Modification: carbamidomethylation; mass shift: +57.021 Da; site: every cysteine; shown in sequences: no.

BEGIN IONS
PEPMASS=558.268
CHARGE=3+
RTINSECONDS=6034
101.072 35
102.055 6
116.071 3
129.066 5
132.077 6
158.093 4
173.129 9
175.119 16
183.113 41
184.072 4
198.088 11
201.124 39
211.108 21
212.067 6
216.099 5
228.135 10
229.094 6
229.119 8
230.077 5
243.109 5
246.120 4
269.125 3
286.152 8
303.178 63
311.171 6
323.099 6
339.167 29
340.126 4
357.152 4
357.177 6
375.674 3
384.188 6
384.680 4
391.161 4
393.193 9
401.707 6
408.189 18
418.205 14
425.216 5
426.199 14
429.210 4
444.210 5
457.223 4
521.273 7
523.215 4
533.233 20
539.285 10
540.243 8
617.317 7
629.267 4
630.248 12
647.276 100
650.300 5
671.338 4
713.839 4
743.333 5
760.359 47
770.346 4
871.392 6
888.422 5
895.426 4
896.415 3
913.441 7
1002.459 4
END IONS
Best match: EVQSLNNQLNDDQR [confident]
Modified residues: none | Matched intensity: 75% | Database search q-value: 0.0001 | From protein: BMA-IFB-1, isoform b (bma-ifb-1, A0A0J9XVJ6) | Location: 367-380 | Measured neutral mass: 1671.782 Da
Annotation: 175.119 = y1, 303.178 = y2, 418.205 = y3, 533.233 = y4, 647.276 = y5, 760.359 = y6, 888.422 = y7, 1002.459 = y8, 229.119 = b2, 357.177 = b3, 444.210 = b4, 671.338 = b6, 913.441 = b8, 158.093 = y1-NH3, 286.152 = y2-NH3, 629.267 = y5-H2O, 630.248 = y5-NH3, 743.333 = y6-NH3, 871.392 = y7-NH3, 650.300 = y11-NH3^2+, 713.839 = y12-H2O^2+, 211.108 = b2-H2O, 339.167 = b3-H2O, 426.199 = b4-H2O, 539.285 = b5-H2O, 895.426 = b8-H2O, 896.415 = b8-NH3, 102.055 = a1, 201.124 = a2, 198.088 = int. QS-H2O, 216.099 = int. QS, 228.135 = int. VQ, 229.094 = int. NN, 230.077 = int. ND, 243.109 = int. NQ, 357.152 = int. NNQ, 429.210 = int. SLNN, 101.072 = Q immonium

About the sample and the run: The material is from Brugia malayi. Conditions of this sample: material: whole worms; time: adult male; treatment: PNGase F deglycosylation in 18O water; extract: total tryptic peptides (no enrichment). Enzyme: trypsin. The instrument used was Q Exactive.